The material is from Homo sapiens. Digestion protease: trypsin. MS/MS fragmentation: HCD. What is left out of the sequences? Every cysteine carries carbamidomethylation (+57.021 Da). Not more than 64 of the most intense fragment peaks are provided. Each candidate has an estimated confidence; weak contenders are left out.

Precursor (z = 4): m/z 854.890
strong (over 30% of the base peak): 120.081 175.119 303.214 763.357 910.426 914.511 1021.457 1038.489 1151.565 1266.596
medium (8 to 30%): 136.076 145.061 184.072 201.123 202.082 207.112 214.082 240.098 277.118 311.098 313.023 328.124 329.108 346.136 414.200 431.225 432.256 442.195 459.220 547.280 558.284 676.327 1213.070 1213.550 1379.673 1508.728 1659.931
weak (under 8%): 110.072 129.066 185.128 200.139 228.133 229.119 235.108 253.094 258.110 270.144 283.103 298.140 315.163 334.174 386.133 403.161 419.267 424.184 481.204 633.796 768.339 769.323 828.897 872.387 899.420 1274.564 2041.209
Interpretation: SGSNIEQYIHDLDSN[Deamidated]SFELDLQFSEDEKR (uncertain, 50%); else SGSNIEQ[Deamidated]YIHDLDSNSFELDLQFSEDEKR (uncertain, 45%)
Protein: 3-phosphoinositide-dependent protein kinase 1 (PDPK1, O15530); Location: 408-436; Taxon: Homo sapiens
What each peak is under the best match: immonium H 110.072 | immonium F 120.081 | immonium Y 136.076 | b2 145.061 | y1 175.119 | internal SN-18 184.072 | internal NI-28 200.139 | internal DL-28 201.123 | internal SN 202.082 | internal SF-28 207.112 | b3-18 214.082 | internal NI 228.133 | internal DL 229.119 | internal SF 235.108 | internal EQ-18 240.098 | internal HD 253.094 | internal EQ 258.110 | internal FE 277.118 | y2 303.214 | b4-18 328.124 | b4-17 329.108 | b4 346.136 | a5 431.225 | y3 432.256 | b5-17 442.195 | b5 459.220 | internal HDLD 481.204 | y4 547.280 | y10^2 633.796 | y5 676.327 | y6 763.357 | y7 910.426 | y8-17 1021.457 | y8 1038.489 | y9 1151.565 | y10 1266.596 | y11 1379.673 | y12 1508.728